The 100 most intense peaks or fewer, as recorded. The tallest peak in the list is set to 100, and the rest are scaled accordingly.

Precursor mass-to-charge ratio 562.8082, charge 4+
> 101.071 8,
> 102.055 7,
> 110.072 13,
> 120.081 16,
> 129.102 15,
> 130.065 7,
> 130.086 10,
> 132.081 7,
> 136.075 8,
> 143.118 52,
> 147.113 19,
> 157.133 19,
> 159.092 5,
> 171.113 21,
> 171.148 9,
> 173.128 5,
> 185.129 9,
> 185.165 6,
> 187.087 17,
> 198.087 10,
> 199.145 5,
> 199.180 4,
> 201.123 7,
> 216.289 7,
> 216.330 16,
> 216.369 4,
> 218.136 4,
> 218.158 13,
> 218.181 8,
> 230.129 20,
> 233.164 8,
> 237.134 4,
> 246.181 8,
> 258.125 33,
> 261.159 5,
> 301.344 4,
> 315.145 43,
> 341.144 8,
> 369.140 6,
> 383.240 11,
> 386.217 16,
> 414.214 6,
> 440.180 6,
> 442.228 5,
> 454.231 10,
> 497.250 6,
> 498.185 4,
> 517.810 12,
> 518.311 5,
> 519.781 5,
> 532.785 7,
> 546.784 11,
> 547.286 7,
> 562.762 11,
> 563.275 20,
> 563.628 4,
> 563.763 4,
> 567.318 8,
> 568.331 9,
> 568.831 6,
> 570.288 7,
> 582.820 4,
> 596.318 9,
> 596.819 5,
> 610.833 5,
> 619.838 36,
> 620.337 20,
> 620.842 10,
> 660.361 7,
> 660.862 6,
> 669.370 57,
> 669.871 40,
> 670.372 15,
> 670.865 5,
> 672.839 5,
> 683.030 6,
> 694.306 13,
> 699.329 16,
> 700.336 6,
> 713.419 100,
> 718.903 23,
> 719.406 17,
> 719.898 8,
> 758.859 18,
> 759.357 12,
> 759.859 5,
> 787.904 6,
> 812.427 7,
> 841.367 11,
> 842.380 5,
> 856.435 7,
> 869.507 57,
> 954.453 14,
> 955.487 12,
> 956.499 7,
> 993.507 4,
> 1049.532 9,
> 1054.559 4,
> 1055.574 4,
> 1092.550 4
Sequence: ALQEGAEIVVCTPGRLIDHVK
Match confidence: very high
Alternative assignments: -
Modifications: none
Elemental formula: C98H166N28O30S
Theoretical neutral mass: 2247.2045 Da
Bonds covered: 12 of 20
Protein: ATP-dependent RNA helicase DDX42 (Ddx42, Q810A7)
Position in protein: 372-392
Ions assigned: 147.11 [y1], 246.18 [y2], 383.24 [y3], 517.81 [y9^2+], 568.33 [y10^2+], 619.84 [y11^2+], 669.37 [y12^2+], 718.90 [y13^2+], 185.13 [b2], 442.23 [b4], 570.29 [b6], 699.33 [b7], 129.10 [y1-H2O], 130.09 [y1-NH3], 610.83 [y11-H2O^2+], 660.36 [y12-H2O^2+], 157.13 [a2], 101.07 [immonium Q], 102.06 [immonium E], 110.07 [immonium H], 518.31 [y9^2+ isotope], 568.83 [y10^2+ isotope], 620.34 [y11^2+ isotope], 620.84 [y11^2+ 2nd isotope], 660.86 [y12-H2O^2+ isotope], 669.87 [y12^2+ isotope], 670.37 [y12^2+ 2nd isotope], 700.34 [b7 isotope], 719.41 [y13^2+ isotope]

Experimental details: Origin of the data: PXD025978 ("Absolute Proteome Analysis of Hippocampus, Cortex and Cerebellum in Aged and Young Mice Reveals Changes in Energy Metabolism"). This one is from Mus musculus. Experimental condition: strain: C57BL/10J; extract: SDS lysate, MED FASP LysC and trypsin digest. Protein digestion was performed with trypsin. Spectra were acquired by HCD fragmentation; the instrument was Q Exactive HF.